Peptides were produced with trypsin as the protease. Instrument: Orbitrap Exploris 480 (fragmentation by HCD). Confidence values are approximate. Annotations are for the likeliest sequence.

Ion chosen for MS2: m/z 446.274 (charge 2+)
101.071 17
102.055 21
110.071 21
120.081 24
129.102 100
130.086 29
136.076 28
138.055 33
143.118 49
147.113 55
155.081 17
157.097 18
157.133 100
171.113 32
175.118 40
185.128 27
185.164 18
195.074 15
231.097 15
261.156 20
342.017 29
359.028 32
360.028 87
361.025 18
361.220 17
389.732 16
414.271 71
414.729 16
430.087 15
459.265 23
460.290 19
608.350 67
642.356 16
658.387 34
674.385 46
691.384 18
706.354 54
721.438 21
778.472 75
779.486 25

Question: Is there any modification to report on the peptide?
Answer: No reportable modification.

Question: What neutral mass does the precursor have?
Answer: 890.533 Da = 2 × (m/z − 1.00728).

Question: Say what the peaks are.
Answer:
147.113,y(1) +K
414.271,y(4) +PGI
608.350,y(6) +GH
721.438,y(7) +I
361.220,y(7)++
389.732,y(8)++ +G
171.113,b(2) +LG
129.102,y(1)-H2O
130.086,y(1)-NH3
143.118,a(2)
110.071,imm H

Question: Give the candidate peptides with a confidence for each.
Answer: LGIGHPGIK
Certainty: firm, 99%

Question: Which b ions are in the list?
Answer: b2.

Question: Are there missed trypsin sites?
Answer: Count: 0.